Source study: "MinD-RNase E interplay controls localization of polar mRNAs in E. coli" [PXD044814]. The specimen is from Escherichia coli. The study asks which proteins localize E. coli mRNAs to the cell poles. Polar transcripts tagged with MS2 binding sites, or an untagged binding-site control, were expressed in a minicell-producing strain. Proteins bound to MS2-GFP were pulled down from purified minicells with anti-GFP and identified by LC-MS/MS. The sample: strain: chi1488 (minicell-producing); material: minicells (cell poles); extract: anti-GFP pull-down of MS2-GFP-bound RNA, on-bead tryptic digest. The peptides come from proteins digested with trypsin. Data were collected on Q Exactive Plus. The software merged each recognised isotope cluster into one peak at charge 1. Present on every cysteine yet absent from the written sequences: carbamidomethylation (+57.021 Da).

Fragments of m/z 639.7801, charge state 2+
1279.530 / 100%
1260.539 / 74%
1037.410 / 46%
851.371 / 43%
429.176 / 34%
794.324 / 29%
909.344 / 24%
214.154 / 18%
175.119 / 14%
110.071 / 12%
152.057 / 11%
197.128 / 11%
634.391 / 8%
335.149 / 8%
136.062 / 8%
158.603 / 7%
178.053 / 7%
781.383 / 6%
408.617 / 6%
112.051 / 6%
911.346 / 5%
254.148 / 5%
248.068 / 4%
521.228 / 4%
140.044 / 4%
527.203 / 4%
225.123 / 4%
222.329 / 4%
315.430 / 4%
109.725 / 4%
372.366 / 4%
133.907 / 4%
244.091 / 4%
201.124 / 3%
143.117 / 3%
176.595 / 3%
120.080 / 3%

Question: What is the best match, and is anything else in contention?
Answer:
- QLGADGSEWCR (prob. 0.99)

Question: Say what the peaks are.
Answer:
y1	175.119
a2	214.154
b2-NH3	225.123
GAD internal	244.091
y2	335.149
y3	521.228
y6	794.324
y7	909.344
y9	1037.410

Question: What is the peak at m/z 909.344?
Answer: What appears at m/z 909.344 is y7, namely the last 7 residues (DGSEWCR), charge 1+.

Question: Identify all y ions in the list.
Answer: y1, y2, y3, y6, y7 and y9.

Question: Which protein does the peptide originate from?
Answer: Protease 3 (ptrA, Q8X6M8), residues 723 to 733.

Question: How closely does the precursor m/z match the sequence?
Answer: m/z calculated: 639.7802. Resulting error: -0.2 ppm.